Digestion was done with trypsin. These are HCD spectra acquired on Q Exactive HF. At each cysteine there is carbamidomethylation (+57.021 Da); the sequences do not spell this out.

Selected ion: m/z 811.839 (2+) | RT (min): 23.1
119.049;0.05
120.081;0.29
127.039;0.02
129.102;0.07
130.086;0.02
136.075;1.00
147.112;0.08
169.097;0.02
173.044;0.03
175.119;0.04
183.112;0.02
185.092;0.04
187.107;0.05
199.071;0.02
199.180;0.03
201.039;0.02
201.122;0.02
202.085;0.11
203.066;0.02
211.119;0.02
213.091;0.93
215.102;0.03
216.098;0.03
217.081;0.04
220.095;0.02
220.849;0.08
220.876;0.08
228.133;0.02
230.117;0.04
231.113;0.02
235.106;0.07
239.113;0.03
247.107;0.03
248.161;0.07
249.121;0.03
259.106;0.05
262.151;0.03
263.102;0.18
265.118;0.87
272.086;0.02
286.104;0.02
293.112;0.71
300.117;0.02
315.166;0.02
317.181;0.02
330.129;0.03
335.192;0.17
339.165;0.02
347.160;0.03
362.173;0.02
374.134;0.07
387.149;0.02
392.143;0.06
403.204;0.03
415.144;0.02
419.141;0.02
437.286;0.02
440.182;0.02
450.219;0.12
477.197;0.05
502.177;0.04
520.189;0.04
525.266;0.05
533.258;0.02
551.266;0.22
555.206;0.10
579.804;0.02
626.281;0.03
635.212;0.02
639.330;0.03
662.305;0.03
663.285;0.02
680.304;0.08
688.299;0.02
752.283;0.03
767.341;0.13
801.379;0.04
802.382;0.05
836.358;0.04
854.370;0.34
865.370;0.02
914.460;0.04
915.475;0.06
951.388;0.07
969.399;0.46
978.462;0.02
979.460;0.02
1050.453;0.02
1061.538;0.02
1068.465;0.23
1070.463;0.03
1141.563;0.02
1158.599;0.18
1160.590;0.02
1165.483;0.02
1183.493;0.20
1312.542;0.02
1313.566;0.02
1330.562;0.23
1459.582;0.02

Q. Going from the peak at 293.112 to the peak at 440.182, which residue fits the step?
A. The interval measures 147.070 and matches phenylalanine (F), residue mass 147.068.

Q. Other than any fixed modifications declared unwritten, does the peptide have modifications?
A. No reportable modification.

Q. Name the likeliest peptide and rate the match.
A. YEFDVDSSETDSTK, 99%

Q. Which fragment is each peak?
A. Y immonium (136.075), a2 (265.118), b2 (293.112), y9 (969.399), y8 (854.370), F immonium (120.081), y10 (1068.465), y12 (1330.562), y5 (551.266), y11 (1183.493), internal-FD (263.102), y3 (335.192), y7 (767.341), y4 (450.219), b4 (555.206), y1 (147.112), y6 (680.304), internal-FD-CO (235.106), internal-EFD-H2O (374.134), y1-H2O (129.102), y9-H2O (951.388), y2 (248.161), internal-EFD (392.143), internal-DV-CO (187.107), internal-FDVD (477.197), internal-SE (217.081), y8-H2O (836.358), internal-DV (215.102), internal-DVD (330.129), y1-NH3 (130.086), y5-H2O (533.258), internal-FDV (362.173), y12-H2O (1312.542), y11-H2O (1165.483), internal-DSSE (419.141), b3 (440.182), y6-NH3 (663.285), internal-SE-H2O (199.071), y10-H2O (1050.453), internal-DS (203.066), y3-H2O (317.181)

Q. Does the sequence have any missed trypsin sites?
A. None.